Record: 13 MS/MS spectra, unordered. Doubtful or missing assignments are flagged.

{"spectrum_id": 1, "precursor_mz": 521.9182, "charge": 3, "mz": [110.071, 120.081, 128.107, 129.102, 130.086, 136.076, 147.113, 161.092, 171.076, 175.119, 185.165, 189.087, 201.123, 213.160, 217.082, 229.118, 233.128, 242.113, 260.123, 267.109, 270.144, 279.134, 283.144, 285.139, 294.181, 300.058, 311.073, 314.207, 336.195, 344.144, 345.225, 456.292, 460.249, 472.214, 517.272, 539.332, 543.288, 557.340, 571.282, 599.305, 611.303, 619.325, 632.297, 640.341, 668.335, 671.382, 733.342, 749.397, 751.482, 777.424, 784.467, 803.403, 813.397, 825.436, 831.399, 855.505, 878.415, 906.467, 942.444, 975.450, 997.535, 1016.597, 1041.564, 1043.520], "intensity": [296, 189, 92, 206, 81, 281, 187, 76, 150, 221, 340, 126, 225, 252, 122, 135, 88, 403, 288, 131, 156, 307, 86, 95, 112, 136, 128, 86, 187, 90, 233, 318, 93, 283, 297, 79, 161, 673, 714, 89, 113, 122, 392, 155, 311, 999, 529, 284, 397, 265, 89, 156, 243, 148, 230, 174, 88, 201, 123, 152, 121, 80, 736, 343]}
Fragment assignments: 147.113: y1, 294.181: y2, 285.139: y5^2, 344.144: b3, 129.102: y1-H2O, 130.086: y1-NH3, 217.082: a2, 120.081: immonium F
Peptide call: EDVLNFFESMGFK as its M+1 isotope [30%] / something else [70%]
Observed mass: 1562.733 Da (M+1 peak)

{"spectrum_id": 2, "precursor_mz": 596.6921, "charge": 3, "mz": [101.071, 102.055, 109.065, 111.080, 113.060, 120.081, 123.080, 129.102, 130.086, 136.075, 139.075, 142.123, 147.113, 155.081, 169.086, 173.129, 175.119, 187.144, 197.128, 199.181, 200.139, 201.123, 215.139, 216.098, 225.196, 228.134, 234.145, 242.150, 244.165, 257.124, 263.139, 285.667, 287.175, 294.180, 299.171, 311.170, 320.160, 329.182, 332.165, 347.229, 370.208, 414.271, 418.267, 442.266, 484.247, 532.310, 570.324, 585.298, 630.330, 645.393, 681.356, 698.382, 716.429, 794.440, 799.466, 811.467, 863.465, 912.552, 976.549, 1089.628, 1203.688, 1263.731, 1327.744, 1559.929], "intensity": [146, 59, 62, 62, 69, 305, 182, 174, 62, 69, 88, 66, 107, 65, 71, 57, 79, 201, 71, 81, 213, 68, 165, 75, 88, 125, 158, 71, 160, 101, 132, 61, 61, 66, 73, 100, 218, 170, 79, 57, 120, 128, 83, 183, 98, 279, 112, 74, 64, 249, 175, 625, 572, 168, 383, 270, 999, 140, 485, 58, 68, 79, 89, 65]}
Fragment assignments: 147.113: y1, 244.165: y2, 1559.929: y13, 228.134: b2, 442.266: b4, 570.324: b5, 129.102: y1-H2O, 130.086: y1-NH3, 200.139: a2, 414.271: a4, 101.071: immonium Q, 120.081: immonium F
Peptide call: NLLTQLRPFFSLIPK as its M+1 isotope [65%] / something else [35%]
Observed mass: 1787.054 Da (M+1 peak)

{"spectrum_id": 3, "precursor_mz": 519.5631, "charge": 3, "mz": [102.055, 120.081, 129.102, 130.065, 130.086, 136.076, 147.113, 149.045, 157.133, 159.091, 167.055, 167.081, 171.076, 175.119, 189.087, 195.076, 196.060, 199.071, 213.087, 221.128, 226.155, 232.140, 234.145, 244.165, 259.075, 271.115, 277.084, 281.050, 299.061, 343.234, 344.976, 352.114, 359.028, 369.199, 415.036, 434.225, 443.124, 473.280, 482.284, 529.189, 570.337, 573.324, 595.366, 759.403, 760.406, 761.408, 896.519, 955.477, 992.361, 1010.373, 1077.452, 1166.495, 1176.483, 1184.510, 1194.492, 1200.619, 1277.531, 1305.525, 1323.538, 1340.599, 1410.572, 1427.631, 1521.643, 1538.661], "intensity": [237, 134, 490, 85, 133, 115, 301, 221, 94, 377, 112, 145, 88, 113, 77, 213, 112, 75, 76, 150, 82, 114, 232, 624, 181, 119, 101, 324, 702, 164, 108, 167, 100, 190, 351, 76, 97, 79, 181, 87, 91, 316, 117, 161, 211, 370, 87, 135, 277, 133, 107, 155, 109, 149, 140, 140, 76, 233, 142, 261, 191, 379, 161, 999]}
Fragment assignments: 147.113: y1, 234.145: y2, 434.225: y4, 1184.510: y10, 1340.599: y12, 1427.631: y13, 1010.373: b9, 1194.492: b11, 1323.538: b12, 1410.572: b13, 129.102: y1-H2O, 130.086: y1-NH3, 1166.495: y10-H2O, 199.071: b2-H2O, 992.361: b9-H2O, 1176.483: b11-H2O, 1305.525: b12-H2O, 102.055: a1, 189.087: a2
Peptide call: ESGVINEENIAESK + a calcium ion in place of two protons (+37.947 Da) (site open) [90%]
Observed mass: 1555.667 Da

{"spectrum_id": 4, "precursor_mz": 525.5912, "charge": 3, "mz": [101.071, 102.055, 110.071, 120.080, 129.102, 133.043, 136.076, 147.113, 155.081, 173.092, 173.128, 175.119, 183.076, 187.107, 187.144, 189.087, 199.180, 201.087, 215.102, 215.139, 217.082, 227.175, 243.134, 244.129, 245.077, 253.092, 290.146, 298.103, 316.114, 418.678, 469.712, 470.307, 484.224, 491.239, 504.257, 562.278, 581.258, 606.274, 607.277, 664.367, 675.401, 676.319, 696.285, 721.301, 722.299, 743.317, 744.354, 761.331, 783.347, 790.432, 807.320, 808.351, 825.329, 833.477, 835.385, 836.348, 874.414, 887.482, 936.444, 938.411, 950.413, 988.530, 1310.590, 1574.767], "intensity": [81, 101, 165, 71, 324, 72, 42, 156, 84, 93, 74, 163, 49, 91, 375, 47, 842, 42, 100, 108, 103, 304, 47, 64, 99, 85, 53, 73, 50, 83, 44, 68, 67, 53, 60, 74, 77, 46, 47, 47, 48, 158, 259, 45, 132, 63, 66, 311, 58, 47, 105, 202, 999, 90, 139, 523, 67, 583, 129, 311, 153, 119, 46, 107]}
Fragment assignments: 147.113: y1, 675.401: y6, 790.432: y7, 887.482: y8, 988.530: y9, 201.087: b2, 316.114: b3, 129.102: y1-H2O, 183.076: b2-H2O, 298.103: b3-H2O, 102.055: a1, 173.092: a2
Peptide call: EADEAATPDVETAKK [90%]
Mods: none
Error: +2.9 ppm
Backbone bonds with an ion: 7 of 14
Observed mass: 1573.752 Da

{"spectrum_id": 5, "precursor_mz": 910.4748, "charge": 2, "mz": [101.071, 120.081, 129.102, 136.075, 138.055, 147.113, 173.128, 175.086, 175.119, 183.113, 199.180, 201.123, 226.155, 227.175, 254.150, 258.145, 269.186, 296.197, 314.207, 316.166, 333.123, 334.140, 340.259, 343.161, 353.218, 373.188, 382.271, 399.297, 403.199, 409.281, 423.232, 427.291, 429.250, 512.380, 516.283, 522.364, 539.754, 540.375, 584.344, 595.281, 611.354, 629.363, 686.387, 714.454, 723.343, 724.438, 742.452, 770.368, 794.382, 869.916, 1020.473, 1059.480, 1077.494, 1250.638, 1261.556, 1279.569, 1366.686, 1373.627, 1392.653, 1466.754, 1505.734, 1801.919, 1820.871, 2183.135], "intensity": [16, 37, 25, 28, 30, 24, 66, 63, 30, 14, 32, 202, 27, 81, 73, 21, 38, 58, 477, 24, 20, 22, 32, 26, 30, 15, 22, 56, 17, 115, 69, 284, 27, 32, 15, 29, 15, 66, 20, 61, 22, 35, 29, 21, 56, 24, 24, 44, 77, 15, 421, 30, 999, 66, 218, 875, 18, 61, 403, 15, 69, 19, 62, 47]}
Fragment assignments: 175.119: y1, 1059.480: y8, 1392.653: y11, 1505.734: y12, 201.123: b2, 314.207: b3, 427.291: b4, 183.113: b2-H2O, 296.197: b3-H2O, 409.281: b4-H2O, 742.452: b7-H2O, 173.128: a2, 399.297: a4, 120.081: immonium F, 136.075: immonium Y
Peptide call: ISIIVFSEDYAYSRR as its M+1 isotope [75%] / something else [25%]
Observed mass: 1818.935 Da (M+1 peak)

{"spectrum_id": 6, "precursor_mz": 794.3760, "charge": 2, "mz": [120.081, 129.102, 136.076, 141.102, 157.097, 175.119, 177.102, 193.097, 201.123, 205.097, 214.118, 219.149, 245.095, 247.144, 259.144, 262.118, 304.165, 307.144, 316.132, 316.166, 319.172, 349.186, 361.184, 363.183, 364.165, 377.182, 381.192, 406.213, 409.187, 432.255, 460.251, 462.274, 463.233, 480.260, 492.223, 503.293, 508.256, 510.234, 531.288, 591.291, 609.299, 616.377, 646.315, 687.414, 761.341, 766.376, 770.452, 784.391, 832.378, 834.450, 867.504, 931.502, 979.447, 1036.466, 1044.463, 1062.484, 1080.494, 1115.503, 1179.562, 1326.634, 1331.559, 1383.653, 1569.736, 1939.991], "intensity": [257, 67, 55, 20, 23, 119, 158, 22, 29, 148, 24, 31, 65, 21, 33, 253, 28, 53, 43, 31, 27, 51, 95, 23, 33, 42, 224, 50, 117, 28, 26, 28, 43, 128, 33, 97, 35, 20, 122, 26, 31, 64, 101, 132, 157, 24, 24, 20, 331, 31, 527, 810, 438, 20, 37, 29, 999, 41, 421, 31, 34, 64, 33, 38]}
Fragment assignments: none
Peptide call: none found
Observed mass: 1586.737 Da

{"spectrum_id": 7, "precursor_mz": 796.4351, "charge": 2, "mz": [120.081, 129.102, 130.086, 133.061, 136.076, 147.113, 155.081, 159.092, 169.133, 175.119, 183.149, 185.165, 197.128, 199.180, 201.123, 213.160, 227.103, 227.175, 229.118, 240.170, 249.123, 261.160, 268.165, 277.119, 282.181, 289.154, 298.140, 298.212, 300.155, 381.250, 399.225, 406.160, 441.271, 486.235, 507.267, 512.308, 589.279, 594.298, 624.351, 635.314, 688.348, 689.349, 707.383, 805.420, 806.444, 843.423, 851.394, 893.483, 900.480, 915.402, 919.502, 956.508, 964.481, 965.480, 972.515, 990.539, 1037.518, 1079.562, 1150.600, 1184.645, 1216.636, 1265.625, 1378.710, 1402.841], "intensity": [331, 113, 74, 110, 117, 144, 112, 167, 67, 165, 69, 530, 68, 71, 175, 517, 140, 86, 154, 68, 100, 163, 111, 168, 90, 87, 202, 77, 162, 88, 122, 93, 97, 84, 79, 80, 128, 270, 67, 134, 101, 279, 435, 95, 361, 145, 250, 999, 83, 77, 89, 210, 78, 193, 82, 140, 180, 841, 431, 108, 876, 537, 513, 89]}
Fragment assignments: 175.119: y1, 507.267: y4, 594.298: y5, 707.383: y6, 806.444: y7, 893.483: y8, 1079.562: y9, 1150.600: y10, 1265.625: y11, 1378.710: y12, 213.160: b2, 441.271: b4, 512.308: b5, 185.165: a2, 201.123: internal LS, 229.118: internal LD, 300.155: internal LDA, 399.225: internal VLDA, 486.235: internal LDAW, 120.081: immonium F, 159.092: immonium W
Peptide call: LVLDAWSVLSNAFR as its M+1 isotope [99%]
Mods: none
Backbone bonds with an ion: 10 of 13
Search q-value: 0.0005
Observed mass: 1590.856 Da (M+1 peak)

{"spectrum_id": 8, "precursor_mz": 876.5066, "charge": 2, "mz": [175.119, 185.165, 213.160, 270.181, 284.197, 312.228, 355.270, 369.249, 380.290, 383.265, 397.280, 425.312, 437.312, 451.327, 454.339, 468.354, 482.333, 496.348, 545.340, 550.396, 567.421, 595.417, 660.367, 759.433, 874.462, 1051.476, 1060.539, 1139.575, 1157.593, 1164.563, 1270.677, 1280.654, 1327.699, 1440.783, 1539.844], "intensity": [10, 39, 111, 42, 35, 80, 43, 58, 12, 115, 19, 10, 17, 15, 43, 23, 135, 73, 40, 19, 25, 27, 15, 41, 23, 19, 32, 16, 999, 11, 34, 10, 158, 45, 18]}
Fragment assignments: 175.119: y1, 545.340: y5, 660.367: y6, 759.433: y7, 874.462: y8, 1060.539: y9, 1157.593: y10, 1270.677: y11, 1327.699: y12, 1440.783: y13, 1539.844: y14, 213.160: b2, 312.228: b3, 425.312: b4, 482.333: b5, 595.417: b6, 1139.575: y10-H2O, 185.165: a2, 454.339: a5, 567.421: a6, 270.181: internal VLG, 284.197: internal LGI, 369.249: internal VVLG, 383.265: internal VLGI
Peptide call: LVVLGIPWDVDTVGLR [75%] / something else [25%]
Observed mass: 1750.999 Da

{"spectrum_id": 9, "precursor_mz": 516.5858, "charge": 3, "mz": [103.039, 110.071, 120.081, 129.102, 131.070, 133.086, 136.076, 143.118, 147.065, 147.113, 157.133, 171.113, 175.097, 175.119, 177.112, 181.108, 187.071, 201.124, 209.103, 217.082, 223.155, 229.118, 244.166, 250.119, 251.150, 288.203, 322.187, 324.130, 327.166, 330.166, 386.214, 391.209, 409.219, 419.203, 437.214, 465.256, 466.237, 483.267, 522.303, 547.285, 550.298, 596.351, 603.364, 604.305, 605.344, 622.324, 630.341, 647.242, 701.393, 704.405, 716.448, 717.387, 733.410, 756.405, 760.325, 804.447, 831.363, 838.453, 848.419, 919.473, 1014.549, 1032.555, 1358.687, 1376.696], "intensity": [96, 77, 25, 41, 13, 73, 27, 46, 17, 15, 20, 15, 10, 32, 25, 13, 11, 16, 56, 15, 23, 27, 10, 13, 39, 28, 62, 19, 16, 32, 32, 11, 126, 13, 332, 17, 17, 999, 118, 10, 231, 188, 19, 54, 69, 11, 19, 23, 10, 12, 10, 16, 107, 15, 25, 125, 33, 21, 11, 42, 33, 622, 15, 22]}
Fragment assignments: 175.119: y1, 288.203: y2, 547.285: y5, 604.305: y6, 717.387: y7, 647.242: b6, 760.325: b7, 831.363: b8, 110.071: immonium H, 136.076: immonium Y
Peptide call: DHSGSYLALGGSDIR [90%]
Mods: none
Error: -1.3 ppm
Backbone bonds with an ion: 7 of 14
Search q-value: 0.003
Observed mass: 1546.736 Da

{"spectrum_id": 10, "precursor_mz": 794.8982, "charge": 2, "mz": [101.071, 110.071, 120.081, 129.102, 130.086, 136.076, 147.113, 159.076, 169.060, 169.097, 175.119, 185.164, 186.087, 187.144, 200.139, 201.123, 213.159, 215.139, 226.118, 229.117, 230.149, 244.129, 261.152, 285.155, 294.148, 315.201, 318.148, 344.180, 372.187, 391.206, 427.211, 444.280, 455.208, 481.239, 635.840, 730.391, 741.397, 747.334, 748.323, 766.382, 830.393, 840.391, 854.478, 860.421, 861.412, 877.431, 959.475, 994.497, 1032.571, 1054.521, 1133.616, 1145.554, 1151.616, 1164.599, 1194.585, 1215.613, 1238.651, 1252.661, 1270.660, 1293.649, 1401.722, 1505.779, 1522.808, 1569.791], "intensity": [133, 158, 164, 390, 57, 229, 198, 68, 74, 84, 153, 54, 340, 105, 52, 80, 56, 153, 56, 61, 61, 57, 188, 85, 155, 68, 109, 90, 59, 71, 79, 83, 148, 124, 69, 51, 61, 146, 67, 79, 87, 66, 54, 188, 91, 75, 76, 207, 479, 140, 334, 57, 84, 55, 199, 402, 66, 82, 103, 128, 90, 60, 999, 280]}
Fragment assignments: 147.113: y1, 294.148: y2, 1215.613: y10, 1401.722: y12, 186.087: b2, 285.155: b3, 372.187: b4, 1194.585: b11, 1293.649: b12, 129.102: y1-H2O, 130.086: y1-NH3, 230.149: y2-CH4SO, 1151.616: y10-CH4SO, 1238.651: y11-CH4SO, 169.060: b2-NH3, 318.148: internal AVM[Oxidation], 101.071: immonium Q, 110.071: immonium H, 120.081: immonium F
Peptide call: GQVSPHEFLQAVM[Oxidation]K as its M+2 isotope [50%] / something else [50%]
Observed mass: 1587.782 Da (M+2 peak)

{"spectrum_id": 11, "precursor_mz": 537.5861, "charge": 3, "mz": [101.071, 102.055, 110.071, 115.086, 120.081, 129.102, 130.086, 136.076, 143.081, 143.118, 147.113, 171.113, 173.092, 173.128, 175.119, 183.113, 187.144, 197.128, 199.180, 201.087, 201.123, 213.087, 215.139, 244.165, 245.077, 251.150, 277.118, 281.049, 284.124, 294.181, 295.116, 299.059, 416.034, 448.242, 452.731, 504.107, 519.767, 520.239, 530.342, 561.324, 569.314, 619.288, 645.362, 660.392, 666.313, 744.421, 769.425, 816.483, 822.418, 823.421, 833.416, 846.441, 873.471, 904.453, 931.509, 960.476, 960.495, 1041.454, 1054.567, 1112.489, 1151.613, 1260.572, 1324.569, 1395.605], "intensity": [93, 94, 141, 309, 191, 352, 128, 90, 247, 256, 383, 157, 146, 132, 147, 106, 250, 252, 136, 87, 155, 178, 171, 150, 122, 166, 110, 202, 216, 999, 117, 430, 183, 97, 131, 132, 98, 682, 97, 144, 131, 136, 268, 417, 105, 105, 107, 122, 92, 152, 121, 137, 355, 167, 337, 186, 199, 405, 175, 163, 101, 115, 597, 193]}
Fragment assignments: 147.113: y1, 666.313: y5, 1041.454: y8, 1112.489: y9, 1324.569: y11, 1395.605: y12, 215.139: b2, 129.102: y1-H2O, 130.086: y1-NH3, 277.118: y2-NH3, 1260.572: y11-CH4SO, 197.128: b2-H2O, 187.144: a2, 284.124: internal APD, 102.055: immonium E, 136.076: immonium Y
Peptide call: ITAPDAPYDDEKM[Oxidation]K as its M+1 isotope [85%] / something else [15%]
Mods: oxidation on M13
Backbone bonds with an ion: 6 of 13
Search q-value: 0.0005
Observed mass: 1609.736 Da (M+1 peak)

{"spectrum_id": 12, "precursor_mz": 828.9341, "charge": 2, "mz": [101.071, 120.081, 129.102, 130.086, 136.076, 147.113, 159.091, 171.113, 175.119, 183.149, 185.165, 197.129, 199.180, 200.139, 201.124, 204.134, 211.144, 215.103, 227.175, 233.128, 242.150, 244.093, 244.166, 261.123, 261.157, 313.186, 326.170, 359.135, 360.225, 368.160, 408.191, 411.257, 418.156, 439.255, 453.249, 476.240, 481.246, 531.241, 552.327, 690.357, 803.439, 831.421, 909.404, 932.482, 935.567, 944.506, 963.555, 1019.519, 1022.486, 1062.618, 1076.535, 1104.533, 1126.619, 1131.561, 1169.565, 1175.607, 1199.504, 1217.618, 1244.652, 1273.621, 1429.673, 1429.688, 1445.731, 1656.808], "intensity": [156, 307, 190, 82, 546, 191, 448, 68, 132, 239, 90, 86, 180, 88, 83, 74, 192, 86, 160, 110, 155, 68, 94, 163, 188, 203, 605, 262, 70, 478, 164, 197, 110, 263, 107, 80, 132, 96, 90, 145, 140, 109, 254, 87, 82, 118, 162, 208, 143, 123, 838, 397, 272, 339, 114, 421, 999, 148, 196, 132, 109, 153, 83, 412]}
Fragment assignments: 147.113: y1, 204.134: y2, 261.157: y3, 360.225: y4, 690.357: y7, 803.439: y8, 932.482: y9, 1019.519: y10, 1076.535: y11, 1175.607: y12, 368.160: b3, 481.246: b4, 129.102: y1-H2O, 130.086: y1-NH3, 453.249: a4, 120.081: immonium F, 136.076: immonium Y, 159.091: immonium W
Peptide call: FGYLVGSELGSWVGGK as its M+1 isotope [90%]
Mods: none
Backbone bonds with an ion: 11 of 15
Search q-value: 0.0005
Observed mass: 1655.854 Da (M+1 peak)

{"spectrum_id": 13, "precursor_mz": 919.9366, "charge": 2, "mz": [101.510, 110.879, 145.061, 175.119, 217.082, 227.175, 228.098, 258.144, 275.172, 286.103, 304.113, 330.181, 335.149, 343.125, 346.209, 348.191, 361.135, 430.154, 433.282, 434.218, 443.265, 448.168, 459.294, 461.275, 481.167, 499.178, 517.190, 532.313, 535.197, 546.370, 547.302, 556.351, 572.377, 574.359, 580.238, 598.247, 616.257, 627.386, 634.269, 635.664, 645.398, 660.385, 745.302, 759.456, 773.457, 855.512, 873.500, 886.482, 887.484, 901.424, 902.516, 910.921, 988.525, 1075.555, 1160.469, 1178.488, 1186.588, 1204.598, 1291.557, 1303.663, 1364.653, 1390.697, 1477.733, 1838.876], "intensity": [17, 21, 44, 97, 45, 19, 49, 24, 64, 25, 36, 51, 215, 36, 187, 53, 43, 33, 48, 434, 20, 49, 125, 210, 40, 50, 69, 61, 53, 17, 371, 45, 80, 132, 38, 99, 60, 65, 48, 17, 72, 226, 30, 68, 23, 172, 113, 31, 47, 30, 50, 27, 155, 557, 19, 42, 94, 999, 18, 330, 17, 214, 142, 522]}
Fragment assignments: 175.119: y1, 335.149: y2, 434.218: y3, 547.302: y4, 660.385: y5, 759.456: y6, 873.500: y7, 988.525: y8, 1075.555: y9, 1204.598: y10, 1303.663: y11, 1390.697: y12, 1477.733: y13, 145.061: b2, 361.135: b4, 448.168: b5, 535.197: b6, 634.269: b7, 1178.488: b12, 1291.557: b13, 1186.588: y10-H2O, 228.098: b3-H2O, 343.125: b4-H2O, 430.154: b5-H2O, 517.190: b6-H2O, 616.257: b7-H2O, 745.302: b8-H2O, 1160.469: b12-H2O, 910.921: prec-NH3^2, 217.082: internal TD, 227.175: internal II, 286.103: internal STD-H2O, 304.113: internal STD
Peptide call: GSTDSSVESDNVIIVC[Carbamidomethyl]R as its M+1 isotope [99%]
Mods: carbamidomethylation on C16
Backbone bonds with an ion: 14 of 16
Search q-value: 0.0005
Observed mass: 1837.859 Da (M+1 peak)

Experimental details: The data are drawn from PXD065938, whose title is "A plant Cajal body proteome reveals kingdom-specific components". Derived from Nicotiana benthamiana. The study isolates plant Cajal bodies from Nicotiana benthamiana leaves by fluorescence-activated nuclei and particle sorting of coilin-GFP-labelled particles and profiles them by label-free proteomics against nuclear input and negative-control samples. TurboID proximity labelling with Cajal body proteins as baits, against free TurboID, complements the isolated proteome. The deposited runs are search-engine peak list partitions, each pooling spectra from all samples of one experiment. The peptides result from digestion with trypsin. The software merged each recognised isotope cluster into one peak at charge 1.